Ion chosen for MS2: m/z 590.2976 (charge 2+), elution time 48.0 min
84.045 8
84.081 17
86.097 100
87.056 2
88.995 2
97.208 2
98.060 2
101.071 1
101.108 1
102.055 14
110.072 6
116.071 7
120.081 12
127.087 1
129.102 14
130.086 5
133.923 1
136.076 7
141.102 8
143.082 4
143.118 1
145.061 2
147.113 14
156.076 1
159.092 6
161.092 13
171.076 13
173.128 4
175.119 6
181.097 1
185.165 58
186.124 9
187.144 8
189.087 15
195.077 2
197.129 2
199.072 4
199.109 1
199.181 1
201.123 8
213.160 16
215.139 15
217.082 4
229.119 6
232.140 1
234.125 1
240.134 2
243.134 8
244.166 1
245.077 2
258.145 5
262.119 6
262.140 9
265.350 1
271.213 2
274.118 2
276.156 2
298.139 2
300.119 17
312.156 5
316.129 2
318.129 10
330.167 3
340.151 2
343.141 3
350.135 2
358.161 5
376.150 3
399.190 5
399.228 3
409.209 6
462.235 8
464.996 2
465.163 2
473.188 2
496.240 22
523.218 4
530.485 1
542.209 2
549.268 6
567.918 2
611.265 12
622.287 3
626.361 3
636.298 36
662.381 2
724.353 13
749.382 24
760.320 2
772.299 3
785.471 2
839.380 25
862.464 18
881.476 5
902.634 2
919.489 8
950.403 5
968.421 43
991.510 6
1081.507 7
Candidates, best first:
* TSELLSSWEK, confident, 99%
Molecular formula: C52H82N12O19; Matched intensity: 45%; Bond coverage: 8 of 9
Peak annotations: imm(E-H2O) at 84.045; imm(K-NH3) at 84.081; imm(L/I) at 86.097; imm(K) at 101.108; imm(E) at 102.055; y(1)-H2O at 129.102; y(1)-NH3 at 130.086; y(1) at 147.113; imm(W) at 159.092; a(2) at 161.092; b(2)-H2O at 171.076; b(2) at 189.087; y(2)-H2O at 258.145; y(2) at 276.156; b(3)-H2O at 300.119; SEL-H2O internal at 312.156; b(3) at 318.129; SEL internal at 330.167; y(3) at 462.235; y(4) at 549.268; y(5) at 636.298; y(6) at 749.382; y(7) at 862.464; y(8) at 991.510
Further peaks fit a co-eluting peptide: VLEDIDSFDK/2 at m/z 590.79, with b(2) at 213.160; y(2) at 262.140; y(3) at 409.209; y(4) at 496.240; y(5) at 611.265; y(6) at 724.353; y(7) at 839.380; y(8) at 968.421; y(9) at 1081.507

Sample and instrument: The sample under study is from Schistosoma mansoni. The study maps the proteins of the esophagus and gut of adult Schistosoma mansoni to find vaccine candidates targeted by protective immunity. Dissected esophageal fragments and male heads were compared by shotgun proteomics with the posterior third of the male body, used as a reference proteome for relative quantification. Sample conditions: material: esophageal fragment; time: adult, 45 days after mouse infection. The proteins underwent trypsin digestion.